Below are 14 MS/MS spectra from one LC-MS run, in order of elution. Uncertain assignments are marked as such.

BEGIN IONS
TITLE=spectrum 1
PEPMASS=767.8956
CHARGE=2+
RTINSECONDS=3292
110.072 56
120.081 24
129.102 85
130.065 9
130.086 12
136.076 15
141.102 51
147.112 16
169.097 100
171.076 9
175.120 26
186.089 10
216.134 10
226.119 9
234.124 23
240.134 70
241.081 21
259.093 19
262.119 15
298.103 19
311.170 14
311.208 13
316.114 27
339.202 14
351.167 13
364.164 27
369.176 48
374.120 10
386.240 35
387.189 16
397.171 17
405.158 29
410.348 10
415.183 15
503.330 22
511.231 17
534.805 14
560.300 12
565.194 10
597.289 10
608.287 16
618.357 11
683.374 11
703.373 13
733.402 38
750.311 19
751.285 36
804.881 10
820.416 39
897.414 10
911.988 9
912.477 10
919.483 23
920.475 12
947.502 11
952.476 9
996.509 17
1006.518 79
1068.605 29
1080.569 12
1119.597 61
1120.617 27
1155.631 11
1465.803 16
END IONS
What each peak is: 175.12 (y1), 503.33 (y4), 618.36 (y5), 820.42 (y7), 919.48 (y8), 1006.52 (y9), 1119.60 (y10), 560.30 (y10^2), 259.09 (b2), 316.11 (b3), 415.18 (b4), 241.08 (b2-H2O), 298.10 (b3-H2O), 397.17 (b4-H2O), 597.29 (b6-H2O), 387.19 (a4)
Top hit: EEGVISVSDDKTVR via the M+1 peak
Posterior probability: 99%
Chemical formula: C63H108N18O26 | Share of listed intensity explained: 28% | Protein: WD repeat and FYVE domain-containing protein 2 (DPMN_135796, A0A9D4JC19) | Residues: 41-54

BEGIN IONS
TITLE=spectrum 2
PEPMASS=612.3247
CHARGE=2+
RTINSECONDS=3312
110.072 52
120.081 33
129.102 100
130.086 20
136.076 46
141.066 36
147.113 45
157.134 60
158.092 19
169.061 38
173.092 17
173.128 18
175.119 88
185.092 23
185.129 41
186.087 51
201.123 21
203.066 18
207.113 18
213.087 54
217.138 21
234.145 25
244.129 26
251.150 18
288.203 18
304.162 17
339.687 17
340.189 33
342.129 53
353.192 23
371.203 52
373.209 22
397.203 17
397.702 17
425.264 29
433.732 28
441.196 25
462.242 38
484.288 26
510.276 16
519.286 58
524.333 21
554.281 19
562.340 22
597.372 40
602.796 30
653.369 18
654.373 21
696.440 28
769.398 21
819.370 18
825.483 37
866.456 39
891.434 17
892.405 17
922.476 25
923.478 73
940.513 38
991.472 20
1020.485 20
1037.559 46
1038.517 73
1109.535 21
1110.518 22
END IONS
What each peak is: 147.11 (y1), 234.15 (y2), 371.20 (y3), 484.29 (y4), 597.37 (y5), 696.44 (y6), 825.48 (y7), 940.51 (y8), 1037.56 (y9), 519.29 (y9^2), 186.09 (b2), 129.10 (y1-H2O), 130.09 (y1-NH3), 353.19 (y3-H2O), 923.48 (y8-NH3), 462.24 (y8-NH3^2), 510.28 (y9-H2O^2), 169.06 (b2-NH3), 158.09 (a2), 342.13 (internal PDE), 441.20 (internal PDEV), 554.28 (internal PDEVL), 110.07 (imm. H)
Top hit: ANPDEVLLHSK via the M+1 peak
Posterior probability: 99%
Chemical formula: C53H87N15O18 | Share of listed intensity explained: 45% | Protein: PurE domain-containing protein (DPMN_107714, A0A9D4QK77) | Residues: 25-35

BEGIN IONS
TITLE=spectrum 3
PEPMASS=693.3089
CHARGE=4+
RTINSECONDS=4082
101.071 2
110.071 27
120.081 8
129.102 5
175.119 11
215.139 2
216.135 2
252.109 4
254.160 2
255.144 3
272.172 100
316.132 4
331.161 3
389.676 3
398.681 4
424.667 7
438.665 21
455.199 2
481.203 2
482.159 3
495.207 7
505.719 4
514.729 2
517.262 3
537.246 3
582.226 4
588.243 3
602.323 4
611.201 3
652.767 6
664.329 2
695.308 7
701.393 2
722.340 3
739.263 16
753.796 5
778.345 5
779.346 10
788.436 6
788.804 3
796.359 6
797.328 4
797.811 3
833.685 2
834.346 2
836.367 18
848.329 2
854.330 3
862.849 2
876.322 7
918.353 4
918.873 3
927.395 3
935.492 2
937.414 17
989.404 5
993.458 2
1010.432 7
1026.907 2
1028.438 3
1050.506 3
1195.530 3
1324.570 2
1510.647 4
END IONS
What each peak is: no assignments
Top hit: unidentified

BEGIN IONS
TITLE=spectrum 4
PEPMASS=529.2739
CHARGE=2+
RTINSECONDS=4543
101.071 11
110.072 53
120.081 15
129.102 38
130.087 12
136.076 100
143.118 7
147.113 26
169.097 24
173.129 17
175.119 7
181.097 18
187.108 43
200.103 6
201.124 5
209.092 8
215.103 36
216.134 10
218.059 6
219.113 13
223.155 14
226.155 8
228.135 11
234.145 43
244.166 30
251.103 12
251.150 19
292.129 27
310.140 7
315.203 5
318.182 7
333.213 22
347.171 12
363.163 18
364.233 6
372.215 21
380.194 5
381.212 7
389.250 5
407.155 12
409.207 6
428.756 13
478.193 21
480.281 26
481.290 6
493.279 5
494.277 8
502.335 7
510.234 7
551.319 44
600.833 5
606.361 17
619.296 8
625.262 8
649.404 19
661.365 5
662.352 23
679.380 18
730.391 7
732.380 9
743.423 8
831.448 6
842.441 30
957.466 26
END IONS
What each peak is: 147.11 (y1), 234.15 (y2), 333.21 (y3), 480.28 (y4), 551.32 (y5), 679.38 (y6), 842.44 (y7), 957.47 (y8), 215.10 (b2), 129.10 (y1-H2O), 130.09 (y1-NH3), 216.13 (y2-H2O), 315.20 (y3-H2O), 661.37 (y6-H2O), 662.35 (y6-NH3), 187.11 (a2), 200.10 (internal QA), 219.11 (internal AF), 292.13 (internal YQ), 318.18 (internal AFV), 347.17 (internal QAF), 363.16 (internal YQA), 407.16 (internal DYQ), 478.19 (internal DYQA), 510.23 (internal YQAF), 101.07 (imm. Q), 120.08 (imm. F), 136.08 (imm. Y)
Top hit: VDYQAFVSK via the M+1 peak
Posterior probability: 99%
Chemical formula: C49H73N11O15 | Share of listed intensity explained: 61% | Protein: EF-hand domain-containing protein (DPMN_165313, A0A9D4EWM5) | Residues: 145-153

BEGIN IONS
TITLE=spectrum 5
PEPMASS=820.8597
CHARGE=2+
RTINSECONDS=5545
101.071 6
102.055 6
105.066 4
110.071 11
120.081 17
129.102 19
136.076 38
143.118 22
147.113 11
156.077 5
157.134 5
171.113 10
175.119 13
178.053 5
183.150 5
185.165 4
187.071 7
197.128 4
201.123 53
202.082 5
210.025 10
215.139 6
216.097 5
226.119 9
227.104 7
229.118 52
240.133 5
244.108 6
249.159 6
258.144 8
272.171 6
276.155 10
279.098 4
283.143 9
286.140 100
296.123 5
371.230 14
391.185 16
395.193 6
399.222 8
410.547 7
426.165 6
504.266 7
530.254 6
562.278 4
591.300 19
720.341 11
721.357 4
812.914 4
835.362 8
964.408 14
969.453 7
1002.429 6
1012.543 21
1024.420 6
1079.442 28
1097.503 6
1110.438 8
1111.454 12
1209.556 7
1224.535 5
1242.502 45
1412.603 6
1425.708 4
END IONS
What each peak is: no assignments
Top hit: no peptide assigned

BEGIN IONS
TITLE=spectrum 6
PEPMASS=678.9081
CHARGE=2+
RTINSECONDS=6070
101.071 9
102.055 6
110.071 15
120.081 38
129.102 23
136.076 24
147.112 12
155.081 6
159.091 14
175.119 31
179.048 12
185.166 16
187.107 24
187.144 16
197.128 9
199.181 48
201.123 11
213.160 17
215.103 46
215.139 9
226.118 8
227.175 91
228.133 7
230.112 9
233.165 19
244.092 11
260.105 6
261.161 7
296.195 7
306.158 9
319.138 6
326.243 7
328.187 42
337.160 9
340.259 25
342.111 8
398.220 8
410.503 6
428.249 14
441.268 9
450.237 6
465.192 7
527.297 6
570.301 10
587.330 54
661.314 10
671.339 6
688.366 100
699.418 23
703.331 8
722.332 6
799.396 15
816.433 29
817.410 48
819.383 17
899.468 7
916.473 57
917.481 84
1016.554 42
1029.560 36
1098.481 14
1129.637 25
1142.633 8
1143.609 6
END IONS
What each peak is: 175.12 (y1), 587.33 (y5), 816.43 (y7), 917.48 (y8), 1016.55 (y9), 1129.64 (y10), 227.18 (b2), 340.26 (b3), 570.30 (y5-NH3), 899.47 (y8-H2O), 450.24 (y8-H2O^2), 199.18 (a2), 185.17 (internal IV-CO), 201.12 (internal VT), 213.16 (internal IV), 230.11 (internal TQ), 326.24 (internal LIV), 101.07 (imm. Q), 120.08 (imm. F)
Top hit: ILIVTQTPPAFR via the M+1 peak
Posterior probability: 99%
Chemical formula: C64H106N16O16 | Share of listed intensity explained: 42%

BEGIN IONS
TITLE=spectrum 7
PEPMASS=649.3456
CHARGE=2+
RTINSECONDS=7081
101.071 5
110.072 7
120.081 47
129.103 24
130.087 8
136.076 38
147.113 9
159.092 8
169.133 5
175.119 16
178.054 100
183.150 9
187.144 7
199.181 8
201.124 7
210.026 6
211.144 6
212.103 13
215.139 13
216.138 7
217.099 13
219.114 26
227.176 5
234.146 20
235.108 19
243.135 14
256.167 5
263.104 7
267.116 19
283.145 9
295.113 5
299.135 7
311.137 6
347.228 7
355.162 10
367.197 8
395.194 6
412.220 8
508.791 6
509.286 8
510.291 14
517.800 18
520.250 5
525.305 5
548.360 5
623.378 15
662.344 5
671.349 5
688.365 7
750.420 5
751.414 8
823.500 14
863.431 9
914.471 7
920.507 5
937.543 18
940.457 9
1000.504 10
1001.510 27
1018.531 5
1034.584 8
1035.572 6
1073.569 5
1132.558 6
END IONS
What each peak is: 147.11 (y1), 234.15 (y2), 347.23 (y3), 510.29 (y4), 623.38 (y5), 823.50 (y7), 937.54 (y8), 1034.58 (y9), 517.80 (y9^2), 263.10 (b2), 129.10 (y1-H2O), 130.09 (y1-NH3), 216.14 (y2-H2O), 920.51 (y8-NH3), 508.79 (y9-H2O^2), 509.29 (y9-NH3^2), 1132.56 (b10-H2O), 235.11 (a2), 299.14 (internal PNS), 412.22 (internal PNSL), 525.31 (internal PNSLL), 688.37 (internal PNSLLY), 120.08 (imm. F), 136.08 (imm. Y)
Top hit: FDPNSLLYISK via the M+1 peak
Posterior probability: 99%
Chemical formula: C61H93N13O18 | Share of listed intensity explained: 42%

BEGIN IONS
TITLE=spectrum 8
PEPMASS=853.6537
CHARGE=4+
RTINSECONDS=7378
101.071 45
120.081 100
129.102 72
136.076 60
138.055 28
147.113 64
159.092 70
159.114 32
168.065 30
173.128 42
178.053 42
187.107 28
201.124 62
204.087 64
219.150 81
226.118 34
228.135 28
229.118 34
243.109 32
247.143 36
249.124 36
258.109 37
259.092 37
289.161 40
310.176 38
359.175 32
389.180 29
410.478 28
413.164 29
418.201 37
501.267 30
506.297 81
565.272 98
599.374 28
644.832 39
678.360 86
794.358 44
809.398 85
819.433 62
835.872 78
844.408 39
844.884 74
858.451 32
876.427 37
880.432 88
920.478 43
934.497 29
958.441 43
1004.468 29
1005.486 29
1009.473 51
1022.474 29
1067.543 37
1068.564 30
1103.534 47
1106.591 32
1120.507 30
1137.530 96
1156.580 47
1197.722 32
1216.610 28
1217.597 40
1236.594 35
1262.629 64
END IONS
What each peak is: 289.16 (y2), 418.20 (y3), 565.27 (y4), 678.36 (y5), 809.40 (y6), 880.43 (y7), 1009.47 (y8), 1137.53 (y9), 1236.59 (y10), 187.11 (b2), 794.36 (b13^2), 844.88 (b14^2), 958.44 (b16^2), 1022.47 (b17^2), 1120.51 (y9-NH3), 835.87 (b14-H2O^2), 159.11 (a2), 101.07 (imm. Q), 120.08 (imm. F), 136.08 (imm. Y)
Top hit: SVQQYKPHM(ox)DDLETINQEVQEAMIFENR via the M+3 peak
Posterior probability: 80%
Other candidates: SVQQYKP(ox)HMDDLETINQEVQEAMIFENR via the M+3 peak (confidence 10%); SVQQYKPH(ox)MDDLETINQEVQEAMIFENR via the M+3 peak (confidence 10%)
Protein: F-actin cross-linking protein (DPMN_090261, A0A9D4KXE1) | Residues: 675-702

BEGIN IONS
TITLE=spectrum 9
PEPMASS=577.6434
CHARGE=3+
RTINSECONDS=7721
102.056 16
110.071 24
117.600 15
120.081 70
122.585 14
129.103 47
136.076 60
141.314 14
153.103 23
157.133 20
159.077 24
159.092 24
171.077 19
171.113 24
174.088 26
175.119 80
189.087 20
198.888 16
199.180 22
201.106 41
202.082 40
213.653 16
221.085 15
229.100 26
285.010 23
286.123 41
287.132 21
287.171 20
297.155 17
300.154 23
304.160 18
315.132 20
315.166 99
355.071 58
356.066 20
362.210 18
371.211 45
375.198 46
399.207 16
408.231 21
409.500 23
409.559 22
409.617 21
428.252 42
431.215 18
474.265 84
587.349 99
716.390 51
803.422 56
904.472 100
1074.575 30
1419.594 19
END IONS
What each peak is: 175.12 (y1), 304.16 (y2), 375.20 (y3), 474.27 (y4), 587.35 (y5), 716.39 (y6), 803.42 (y7), 904.47 (y8), 1074.58 (y10), 202.08 (b2), 315.17 (b3), 428.25 (b4), 287.13 (y2-NH3), 297.16 (b3-H2O), 174.09 (a2), 287.17 (a3), 171.08 (internal TS-H2O), 171.11 (internal GI), 189.09 (internal TS), 201.11 (internal PM-CO), 229.10 (internal PM), 286.12 (internal PMG), 300.15 (internal VAE), 399.21 (internal IPMG), 431.22 (internal ITSE), 102.06 (imm. E)
Top hit: NSLIPMGITSEIVAER via the M+1 peak
Posterior probability: 99%
Chemical formula: C74H128N20O25S | Share of listed intensity explained: 61%

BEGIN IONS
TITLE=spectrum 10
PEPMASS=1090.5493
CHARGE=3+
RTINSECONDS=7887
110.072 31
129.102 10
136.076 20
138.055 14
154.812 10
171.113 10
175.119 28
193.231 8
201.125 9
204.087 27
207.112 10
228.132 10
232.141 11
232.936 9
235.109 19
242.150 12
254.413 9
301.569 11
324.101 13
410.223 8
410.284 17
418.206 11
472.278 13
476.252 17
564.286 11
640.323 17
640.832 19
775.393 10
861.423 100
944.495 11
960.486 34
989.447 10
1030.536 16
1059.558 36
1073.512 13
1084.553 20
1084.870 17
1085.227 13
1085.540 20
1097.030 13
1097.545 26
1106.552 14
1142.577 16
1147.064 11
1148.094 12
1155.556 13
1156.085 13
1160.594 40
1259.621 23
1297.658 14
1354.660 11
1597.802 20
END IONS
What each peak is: 175.12 (y1), 564.29 (y4), 861.42 (y7), 960.49 (y8), 1059.56 (y9), 1160.59 (y10), 1297.66 (y11), 235.11 (b2), 476.25 (b4), 1142.58 (b9), 1354.66 (b11), 1155.56 (b19^2), 640.32 (y11-H2O^2), 640.83 (y11-NH3^2), 1097.03 (b18-H2O^2), 1097.55 (b18-NH3^2), 1147.06 (b19-NH3^2), 207.11 (a2), 1084.55 (parent-H2O^3), 1084.87 (parent-NH3^3), 242.15 (internal LQ), 110.07 (imm. H), 136.08 (imm. Y)
Top hit: AYLQYS(fo)FIKPDYVDLQHTVVPAEFQNR
Posterior probability: 30%

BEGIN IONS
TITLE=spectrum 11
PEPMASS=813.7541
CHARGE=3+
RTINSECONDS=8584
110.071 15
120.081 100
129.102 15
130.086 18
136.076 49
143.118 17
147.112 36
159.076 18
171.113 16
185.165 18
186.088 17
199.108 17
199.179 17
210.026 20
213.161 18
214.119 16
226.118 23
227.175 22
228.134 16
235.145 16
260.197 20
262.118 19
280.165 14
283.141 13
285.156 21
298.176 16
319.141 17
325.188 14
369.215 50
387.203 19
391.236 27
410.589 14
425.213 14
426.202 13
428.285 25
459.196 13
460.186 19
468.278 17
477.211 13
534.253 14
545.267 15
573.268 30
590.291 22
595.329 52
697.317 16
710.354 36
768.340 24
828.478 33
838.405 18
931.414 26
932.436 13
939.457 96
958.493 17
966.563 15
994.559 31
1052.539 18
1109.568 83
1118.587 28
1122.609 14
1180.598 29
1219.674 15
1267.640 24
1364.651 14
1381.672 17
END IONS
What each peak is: 147.11 (y1), 260.20 (y2), 391.24 (y3), 595.33 (y5), 710.35 (y6), 838.41 (y7), 939.46 (y8), 1052.54 (y9), 1109.57 (y10), 1180.60 (y11), 1267.64 (y12), 1381.67 (y13), 159.08 (b2), 477.21 (b5), 590.29 (b6), 958.49 (b10), 129.10 (y1-H2O), 130.09 (y1-NH3), 1364.65 (y13-NH3), 459.20 (b5-H2O), 460.19 (b5-NH3), 573.27 (b6-NH3), 143.12 (internal GL-CO), 171.11 (internal GL), 199.11 (internal PT), 214.12 (internal VN), 262.12 (internal FN), 280.17 (internal PTV-H2O), 285.16 (internal NGL), 298.18 (internal PTV), 319.14 (internal FNG), 369.22 (internal GLPT), 468.28 (internal PTVAV), 120.08 (imm. F)
Top hit: SAFNGLPTVAVNSAGITQDGFMLK via the M+1 peak
Posterior probability: 99%
Chemical formula: C108H172N28O34S | Share of listed intensity explained: 62% | Protein: (3R)-3-hydroxyacyl-CoA dehydrogenase (DPMN_154077, A0A9D4FMR3) | Residues: 83-106

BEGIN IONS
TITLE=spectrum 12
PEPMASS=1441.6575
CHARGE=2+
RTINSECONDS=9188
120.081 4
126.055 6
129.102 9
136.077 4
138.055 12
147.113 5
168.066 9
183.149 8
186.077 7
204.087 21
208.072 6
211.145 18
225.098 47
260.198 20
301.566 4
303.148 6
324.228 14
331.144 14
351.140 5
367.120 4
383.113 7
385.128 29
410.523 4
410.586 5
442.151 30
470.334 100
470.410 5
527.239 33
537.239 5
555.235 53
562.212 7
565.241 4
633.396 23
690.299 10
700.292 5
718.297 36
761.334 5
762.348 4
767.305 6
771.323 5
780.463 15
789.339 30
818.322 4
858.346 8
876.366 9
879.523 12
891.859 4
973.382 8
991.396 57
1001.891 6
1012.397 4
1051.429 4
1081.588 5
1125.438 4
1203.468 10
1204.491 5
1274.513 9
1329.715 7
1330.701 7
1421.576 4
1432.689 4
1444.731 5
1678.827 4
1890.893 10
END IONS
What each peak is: 147.11 (y1), 260.20 (y2), 470.33 (y4), 633.40 (y5), 780.46 (y6), 879.52 (y7), 1081.59 (y9), 1329.72 (y11), 1444.73 (y12), 1678.83 (y14), 1890.89 (y16), 225.10 (b2), 385.13 (b3), 442.15 (b4), 555.24 (b5), 718.30 (b6), 789.34 (b7), 876.37 (b8), 991.40 (b9), 1203.47 (b11), 1274.51 (b12), 1001.89 (b18^2), 1051.43 (b19^2), 129.10 (y1-H2O), 367.12 (b3-H2O), 700.29 (b6-H2O), 771.32 (b7-H2O), 858.35 (b8-H2O), 973.38 (b9-H2O), 818.32 (b15-H2O^2), 891.86 (b16-H2O^2), 527.24 (a5), 690.30 (a6), 183.15 (internal PI-CO), 211.15 (internal PI), 324.23 (internal PIL), 331.14 (internal C(cam)GI), 562.21 (internal PDAYD), 120.08 (imm. F), 136.08 (imm. Y)
Top hit: SHC(cam)GIYASDPDAYDTFSDVFYPILK via the M+1 peak
Posterior probability: 99%
Chemical formula: C132H185N29O42S | Share of listed intensity explained: 82% | Protein: Arginine kinase (DPMN_052597, A0A9D4CLS7) | Residues: 58-82

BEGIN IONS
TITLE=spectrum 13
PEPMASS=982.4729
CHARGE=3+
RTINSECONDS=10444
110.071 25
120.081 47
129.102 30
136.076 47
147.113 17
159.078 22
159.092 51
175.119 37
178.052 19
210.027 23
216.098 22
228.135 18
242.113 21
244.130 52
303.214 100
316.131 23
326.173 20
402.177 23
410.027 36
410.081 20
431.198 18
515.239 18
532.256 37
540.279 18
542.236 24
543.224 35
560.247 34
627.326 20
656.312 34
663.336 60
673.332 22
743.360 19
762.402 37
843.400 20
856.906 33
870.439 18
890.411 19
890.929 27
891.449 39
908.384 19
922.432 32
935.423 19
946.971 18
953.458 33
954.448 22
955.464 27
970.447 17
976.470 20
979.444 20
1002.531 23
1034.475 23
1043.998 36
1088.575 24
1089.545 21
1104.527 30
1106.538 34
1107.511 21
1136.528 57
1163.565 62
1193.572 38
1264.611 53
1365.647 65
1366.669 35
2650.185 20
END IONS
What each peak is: 175.12 (y1), 303.21 (y2), 663.34 (y6), 762.40 (y7), 891.45 (y8), 1106.54 (y10), 1163.57 (y11), 856.91 (y16^2), 922.43 (y17^2), 1136.53 (y20^2), 159.08 (b2), 560.25 (b5), 673.33 (b6), 1034.48 (y19-H2O^2), 1104.53 (y20-CH4SO^2), 242.11 (b3-H2O), 542.24 (b5-H2O), 543.22 (b5-NH3), 656.31 (b6-NH3), 970.45 (b8-H2O), 976.47 (parent-NH3^3), 216.10 (internal TN), 244.13 (internal DK), 316.13 (internal WE), 402.18 (internal TNW), 159.09 (imm. W)
Top hit: TGTNWLWEIMTM(ox)ITSGSQEVSASDKR via the M+1 peak
Posterior probability: 85%
Chemical formula: C125H198N34O44S2 | Share of listed intensity explained: 48% | Protein: Sulfotransferase domain-containing protein (DPMN_008044, A0A9D4RZ88) | Residues: 66-91

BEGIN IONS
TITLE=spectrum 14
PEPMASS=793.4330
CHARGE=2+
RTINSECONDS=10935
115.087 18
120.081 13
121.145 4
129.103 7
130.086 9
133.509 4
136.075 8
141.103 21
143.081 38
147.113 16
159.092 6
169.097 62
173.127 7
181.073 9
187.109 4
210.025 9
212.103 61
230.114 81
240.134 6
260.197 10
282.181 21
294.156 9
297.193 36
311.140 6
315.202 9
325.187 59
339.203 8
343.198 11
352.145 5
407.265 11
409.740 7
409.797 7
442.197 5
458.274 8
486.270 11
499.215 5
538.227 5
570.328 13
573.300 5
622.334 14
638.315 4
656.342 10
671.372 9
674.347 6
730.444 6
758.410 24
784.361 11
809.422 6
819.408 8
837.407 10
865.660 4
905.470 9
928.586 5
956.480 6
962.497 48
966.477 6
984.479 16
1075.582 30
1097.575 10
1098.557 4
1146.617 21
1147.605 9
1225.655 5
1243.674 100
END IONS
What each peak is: 147.11 (y1), 260.20 (y2), 407.27 (y3), 570.33 (y4), 671.37 (y5), 758.41 (y6), 905.47 (y7), 962.50 (y8), 1075.58 (y9), 1146.62 (y10), 1243.67 (y11), 622.33 (y11^2), 143.08 (b1), 230.11 (b2), 343.20 (b3), 129.10 (y1-H2O), 130.09 (y1-NH3), 1225.66 (y11-H2O), 212.10 (b2-H2O), 325.19 (b3-H2O), 115.09 (a1), 315.20 (a3), 141.10 (internal PA-CO), 169.10 (internal PA), 282.18 (internal IPA), 311.14 (internal YF), 339.20 (internal PALG), 486.27 (internal PALGF), 499.22 (internal FSTY), 573.30 (internal PALGFS), 120.08 (imm. F), 136.08 (imm. Y)
Top hit: (carb)-VSIPALGFSTYFIK
Posterior probability: 85%
Chemical formula: C77H116N16O20 | Error: -2.4 ppm | Share of listed intensity explained: 75% | Protein: alpha-mannosidase (DPMN_035724, A0A9D4M9P2) | Residues: 871-884

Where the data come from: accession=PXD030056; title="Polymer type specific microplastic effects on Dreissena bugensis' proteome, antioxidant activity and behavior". The sample was obtained from Dreissena rostriformis bugensis. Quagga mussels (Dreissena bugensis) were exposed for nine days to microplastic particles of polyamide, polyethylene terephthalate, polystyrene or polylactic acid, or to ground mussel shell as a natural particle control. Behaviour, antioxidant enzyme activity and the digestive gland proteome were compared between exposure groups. Digest: trypsin. Spectrometer: Q Exactive HF-X.